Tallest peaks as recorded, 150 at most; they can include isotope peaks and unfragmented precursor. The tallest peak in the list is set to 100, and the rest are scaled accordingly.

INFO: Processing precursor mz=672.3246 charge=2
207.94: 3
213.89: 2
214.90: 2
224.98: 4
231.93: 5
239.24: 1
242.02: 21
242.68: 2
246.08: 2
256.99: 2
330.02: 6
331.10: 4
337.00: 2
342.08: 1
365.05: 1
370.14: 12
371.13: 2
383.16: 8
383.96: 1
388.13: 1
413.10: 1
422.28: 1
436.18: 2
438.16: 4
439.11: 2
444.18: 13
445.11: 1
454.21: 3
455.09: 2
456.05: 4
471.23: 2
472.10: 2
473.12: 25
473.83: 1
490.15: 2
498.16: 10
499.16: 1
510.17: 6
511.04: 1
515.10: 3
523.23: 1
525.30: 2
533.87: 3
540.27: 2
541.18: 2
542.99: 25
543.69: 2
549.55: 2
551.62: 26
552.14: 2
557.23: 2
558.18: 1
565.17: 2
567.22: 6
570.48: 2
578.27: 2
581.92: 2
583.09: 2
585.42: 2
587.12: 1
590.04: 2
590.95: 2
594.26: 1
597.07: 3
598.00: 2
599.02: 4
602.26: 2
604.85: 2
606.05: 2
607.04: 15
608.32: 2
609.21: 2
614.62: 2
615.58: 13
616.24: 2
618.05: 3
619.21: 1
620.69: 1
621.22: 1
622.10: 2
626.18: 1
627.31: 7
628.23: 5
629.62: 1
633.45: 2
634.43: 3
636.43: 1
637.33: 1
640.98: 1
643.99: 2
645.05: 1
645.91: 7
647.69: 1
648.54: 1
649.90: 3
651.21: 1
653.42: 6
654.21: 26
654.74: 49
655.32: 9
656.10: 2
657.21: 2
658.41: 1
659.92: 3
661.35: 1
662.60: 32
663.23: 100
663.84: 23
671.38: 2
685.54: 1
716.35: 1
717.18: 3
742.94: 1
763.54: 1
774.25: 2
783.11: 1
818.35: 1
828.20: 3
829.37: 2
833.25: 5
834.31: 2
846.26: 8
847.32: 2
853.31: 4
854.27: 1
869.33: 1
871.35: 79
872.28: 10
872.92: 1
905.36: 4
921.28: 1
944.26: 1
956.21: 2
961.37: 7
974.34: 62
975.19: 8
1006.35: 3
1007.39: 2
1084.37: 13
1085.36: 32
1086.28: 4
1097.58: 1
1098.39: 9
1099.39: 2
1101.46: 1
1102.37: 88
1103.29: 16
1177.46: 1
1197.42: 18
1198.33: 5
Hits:
  LQQCPFEDHVK [0.99]
Modified residues: none
Molecular formula: C59H90N16O18S
Share of listed intensity explained: 60%
Taxon: Homo sapiens
Residues whose order the peaks leave open: none
Identified fragments: 246.08 y2, 383.16 y3, 498.16 y4, 627.31 y5, 774.25 y6, 871.35 y7, 974.34 y8, 1102.37 y9, 551.62 y9^2+, 615.58 y10^2+, 242.02 b2, 370.14 b3, 473.12 b4, 717.18 b6, 846.26 b7, 961.37 b8, 1098.39 b9, 1197.42 b10, 853.31 y7-H2O, 1084.37 y9-H2O, 1085.36 y9-NH3, 224.98 b2-NH3, 456.05 b4-NH3, 552.14 b5-H2O, 828.20 b7-H2O, 663.23 precursor-H2O^2+, 371.13 b3 13C, 383.96 y3 13C, 499.16 y4 13C, 829.37 b7-H2O 13C, 847.32 b7 13C, 872.28 y7 13C, 975.19 y8 13C, 1086.28 y9-NH3 13C, 1099.39 b9 13C, 1103.29 y9 13C, 1198.33 b10 13C

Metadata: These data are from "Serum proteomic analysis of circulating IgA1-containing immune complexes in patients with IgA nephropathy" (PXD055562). The origin of the sample is Homo sapiens. The peptides come from proteins digested with trypsin. Instrument for these spectra: LTQ Orbitrap Velos. Low-resolution MS/MS; allow 0.5 m/z on fragment masses.